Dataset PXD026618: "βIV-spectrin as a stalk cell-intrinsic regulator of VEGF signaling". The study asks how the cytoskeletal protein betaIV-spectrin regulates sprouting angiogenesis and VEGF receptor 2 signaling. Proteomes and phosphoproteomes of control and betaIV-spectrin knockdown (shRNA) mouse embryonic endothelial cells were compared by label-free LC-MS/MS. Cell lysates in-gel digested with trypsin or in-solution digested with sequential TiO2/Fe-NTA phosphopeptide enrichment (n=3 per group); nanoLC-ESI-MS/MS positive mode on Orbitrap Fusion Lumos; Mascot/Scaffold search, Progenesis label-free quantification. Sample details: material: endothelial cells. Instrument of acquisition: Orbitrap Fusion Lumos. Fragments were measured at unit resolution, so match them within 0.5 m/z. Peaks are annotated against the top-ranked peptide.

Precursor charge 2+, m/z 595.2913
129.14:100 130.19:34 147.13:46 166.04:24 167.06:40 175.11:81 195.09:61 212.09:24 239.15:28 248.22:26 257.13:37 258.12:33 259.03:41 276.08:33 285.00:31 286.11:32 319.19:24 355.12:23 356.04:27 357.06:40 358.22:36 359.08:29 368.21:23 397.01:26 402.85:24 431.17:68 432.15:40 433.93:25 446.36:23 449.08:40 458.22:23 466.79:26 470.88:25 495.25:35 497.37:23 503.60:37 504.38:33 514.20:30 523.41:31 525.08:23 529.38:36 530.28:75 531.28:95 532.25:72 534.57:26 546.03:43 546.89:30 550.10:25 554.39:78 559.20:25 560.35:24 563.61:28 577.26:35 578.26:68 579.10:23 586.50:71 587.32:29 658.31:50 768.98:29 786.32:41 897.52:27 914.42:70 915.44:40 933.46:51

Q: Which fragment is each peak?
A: 175.11 [y_1], 431.17 [y_3], 530.28 [y_4], 658.31 [y_5], 786.32 [y_6], 914.42 [y_7], 458.22 [y_7++], 531.28 [y_8++], 276.08 [b_2], 259.03 [b_2-NH3], 514.20 [b_4-H2O], 586.50 [prec-H2O++], 915.44 [y_7 13C]

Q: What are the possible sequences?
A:
1. QM[Oxidation]QQQVQQR (99%)

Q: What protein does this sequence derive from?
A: Nuclear receptor coactivator 2 (Ncoa2, Q61026), residues 1251 to 1259.

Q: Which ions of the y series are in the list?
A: y1, y3, y4, y5, y6, y7 and y8.

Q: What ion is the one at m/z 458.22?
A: The annotation at m/z 458.22 is y_7++, which stands for the last 7 residues (QQQVQQR), charge 2+.